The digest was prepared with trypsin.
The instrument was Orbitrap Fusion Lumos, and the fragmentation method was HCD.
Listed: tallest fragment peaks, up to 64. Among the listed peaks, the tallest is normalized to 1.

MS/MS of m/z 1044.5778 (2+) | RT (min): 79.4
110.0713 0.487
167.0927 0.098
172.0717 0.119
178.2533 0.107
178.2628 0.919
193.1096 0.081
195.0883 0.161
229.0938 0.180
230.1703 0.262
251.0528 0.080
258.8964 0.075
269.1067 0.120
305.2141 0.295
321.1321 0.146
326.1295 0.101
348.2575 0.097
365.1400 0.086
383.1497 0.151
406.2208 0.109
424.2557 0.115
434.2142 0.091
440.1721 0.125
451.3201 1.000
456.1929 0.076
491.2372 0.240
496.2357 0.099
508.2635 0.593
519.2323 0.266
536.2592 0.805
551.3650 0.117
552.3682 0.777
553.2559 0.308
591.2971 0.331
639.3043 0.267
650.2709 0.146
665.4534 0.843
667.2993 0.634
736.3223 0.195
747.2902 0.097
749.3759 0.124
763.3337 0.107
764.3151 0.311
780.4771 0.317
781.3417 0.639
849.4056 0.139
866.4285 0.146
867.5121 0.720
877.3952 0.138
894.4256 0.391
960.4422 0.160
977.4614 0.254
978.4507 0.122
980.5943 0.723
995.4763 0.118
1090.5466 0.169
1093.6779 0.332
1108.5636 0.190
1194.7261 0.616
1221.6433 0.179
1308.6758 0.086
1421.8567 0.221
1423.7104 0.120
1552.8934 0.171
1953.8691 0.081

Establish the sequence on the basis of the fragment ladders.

A precursor at m/z 1044.5778 with charge 2+ means a neutral mass of 2087.141 Da.

Reading the y ions from the C-terminus, with water plus a proton (19.018) as the start:
y1 451.3201: +432.3023 = K(+304.21)
y2 552.3682: +101.0481 = T
y3 665.4534: +113.0852 = L/I
y4 780.4771: +115.0237 = D
y5 867.5121: +87.0350 = S
y6 980.5943: +113.0822 = L/I
y7 1093.6779: +113.0836 = L/I
y8 1194.7261: +101.0482 = T
y10 1421.8567: +227.1306 = maybe A + R, or L/I + N, or Q + V; order not shown
y11 1552.8934: +131.0367 = M
Subtracting the last y ion from MH+: 535.25 = an unassigned stretch

Stepping through the b ions from the N-terminus, beginning from a proton (1.007):
b2 172.0717: +171.0644 = maybe G + N; order not shown
b3 229.0938: +57.0221 = G
b(n) 536.2592: +307.1654 = an unassigned stretch
b(n) 667.2993: +131.0401 = M
b(n) 781.3417: +114.0424 = N
b(n) 894.4256: +113.0839 = L/I
b(n) 995.4763: +101.0507 = T
b(n) 1108.5636: +113.0873 = L/I
b(n) 1221.6433: +113.0797 = L/I
b(n) 1308.6758: +87.0325 = S
b(n) 1423.7104: +115.0346 = D
Delta (MH+ - H2O - last b): 646.43 = an unassigned stretch

Sequence with mass gaps: (171.0644 Da)G(307.1654 Da)MNLTLLSDLTK(+304.21). L = Leu or Ile.

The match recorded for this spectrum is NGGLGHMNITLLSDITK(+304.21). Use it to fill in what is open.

171.0644: NG, 171.064 by calculation
307.1654: LGH, 307.164 by calculation
Peptide mass: 2087.137 Da (calculated).

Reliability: 0.99
Explained peaks:
451.3201 → y1
665.4534 → y3
536.2592 → b6
552.3682 → y2
980.5943 → y6
867.5121 → y5
781.3417 → b8
667.2993 → b7
1194.7261 → y8
508.2635 → a6
110.0713 → Imm-H
894.4256 → b9
1093.6779 → y7
780.4771 → y4
764.3151 → b8-NH3
305.2141 → cleaved tag
639.3043 → a7
519.2323 → b6-NH3
977.4614 → b10-H2O
1421.8567 → y10
1108.5636 → b11
229.0938 → b3
1221.6433 → b12
1552.8934 → y11
1090.5466 → b11-H2O
195.0883 → int GH
383.1497 → int HMN
866.4285 → a9
650.2709 → b7-NH3
877.3952 → b9-NH3
440.1721 → int GHMN
978.4507 → b10-NH3
1423.7104 → b14
269.1067 → int HM
172.0717 → b2
995.4763 → b10
763.3337 → b8-H2O
326.1295 → int GHM
496.2357 → int HMNI
167.0927 → int GH-CO
1308.6758 → b13